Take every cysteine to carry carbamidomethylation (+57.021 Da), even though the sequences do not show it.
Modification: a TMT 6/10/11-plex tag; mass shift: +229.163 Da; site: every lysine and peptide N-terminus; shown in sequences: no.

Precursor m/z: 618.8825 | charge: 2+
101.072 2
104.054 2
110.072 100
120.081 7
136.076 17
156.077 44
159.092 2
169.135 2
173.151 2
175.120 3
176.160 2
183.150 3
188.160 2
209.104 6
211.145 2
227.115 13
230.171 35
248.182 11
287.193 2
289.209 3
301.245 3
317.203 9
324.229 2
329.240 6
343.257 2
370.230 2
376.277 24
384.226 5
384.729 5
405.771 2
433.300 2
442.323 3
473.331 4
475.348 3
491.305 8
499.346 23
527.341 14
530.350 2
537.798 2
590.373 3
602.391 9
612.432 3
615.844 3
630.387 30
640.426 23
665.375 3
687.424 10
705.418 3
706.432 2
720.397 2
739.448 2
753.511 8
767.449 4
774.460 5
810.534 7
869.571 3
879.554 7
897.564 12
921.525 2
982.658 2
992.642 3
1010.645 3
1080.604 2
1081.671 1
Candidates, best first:
* SPILLGSLAH (firm)
PTMs: only the fixed ones | Elemental formula: C54[13C]4H98N13[15N]O15 | Monoisotopic mass: 1235.7441 Da | Precursor error: +5.2 ppm | Matched intensity: 61% | Bonds covered: 8 of 9 | Observed mass: 1235.750 Da | Peptide ends: one end was not made by the enzyme
Identified fragments: 156.077 = y1, 227.115 = y2, 317.203 = b1, 527.341 = b3, 640.426 = b4, 753.511 = b5, 810.534 = b6, 897.564 = b7, 1010.645 = b8, 209.104 = y2-H2O, 879.554 = b7-H2O, 992.642 = b8-H2O, 289.209 = a1, 499.346 = a3, 612.432 = a4, 869.571 = a7, 982.658 = a8, 183.150 = internal PI-CO, 211.145 = internal PI, 324.229 = internal PIL, 110.072 = immonium H, 230.171 = cleaved tag

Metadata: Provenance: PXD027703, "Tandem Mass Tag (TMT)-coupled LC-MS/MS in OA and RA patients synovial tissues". The sample was sourced from Homo sapiens. Protease used: trypsin. The measurements used Q Exactive as the mass spectrometer and HCD for fragmentation.